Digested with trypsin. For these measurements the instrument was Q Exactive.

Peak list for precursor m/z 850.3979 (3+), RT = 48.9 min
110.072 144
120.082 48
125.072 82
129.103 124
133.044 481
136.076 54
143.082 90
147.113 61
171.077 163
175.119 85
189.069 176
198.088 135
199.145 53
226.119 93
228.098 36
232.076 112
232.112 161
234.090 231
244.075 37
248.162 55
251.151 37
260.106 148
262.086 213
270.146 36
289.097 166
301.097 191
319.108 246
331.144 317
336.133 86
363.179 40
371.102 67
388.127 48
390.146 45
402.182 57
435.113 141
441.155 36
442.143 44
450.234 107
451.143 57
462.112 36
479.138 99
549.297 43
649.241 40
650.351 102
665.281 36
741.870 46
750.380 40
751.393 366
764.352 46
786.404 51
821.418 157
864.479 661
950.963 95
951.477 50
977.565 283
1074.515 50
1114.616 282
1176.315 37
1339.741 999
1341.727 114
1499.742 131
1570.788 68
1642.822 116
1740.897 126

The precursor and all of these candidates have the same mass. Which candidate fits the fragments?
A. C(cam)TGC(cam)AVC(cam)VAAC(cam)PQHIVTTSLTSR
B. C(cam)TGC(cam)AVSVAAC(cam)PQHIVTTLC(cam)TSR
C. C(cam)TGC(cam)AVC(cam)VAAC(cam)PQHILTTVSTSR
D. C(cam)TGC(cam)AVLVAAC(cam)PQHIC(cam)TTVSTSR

C(cam)TGC(cam)AVC(cam)VAAC(cam)PQHILTTVSTSR, option C. Count of matched b and y ions: 15 for A, 6 for B, 19 for C and 10 for D.

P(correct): 99%
Fragment annotation:
1339.741  y12+
864.479  y8+
133.044  a1+
751.393  y7+
331.144  int(C(cam)AV)
977.565  y9+
1114.616  y10+
319.108  b3+
234.090  a2+
262.086  b2+
301.097  b3-H2O+
289.097  int(GC(cam)A)
232.112  int(VC(cam)-CO)
821.418  y15++
260.106  int(VC(cam))
110.072  immonium H
1499.742  y13+
1740.897  y16+
232.076  int(C(cam)A)
450.234  y4+
650.351  y6+
479.138  b4+
950.963  y17++
226.119  int(PQ)
143.082  int(AA)
175.119  y1+
1570.788  y14+
451.143  a4+
402.182  int(C(cam)VAA)
741.870  y13-NH3++
390.146  int(TGC(cam)A)
549.297  y5+
363.179  int(PQH)
649.241  b6+
750.380  y13++
251.151  int(HI)
244.075  b2-H2O+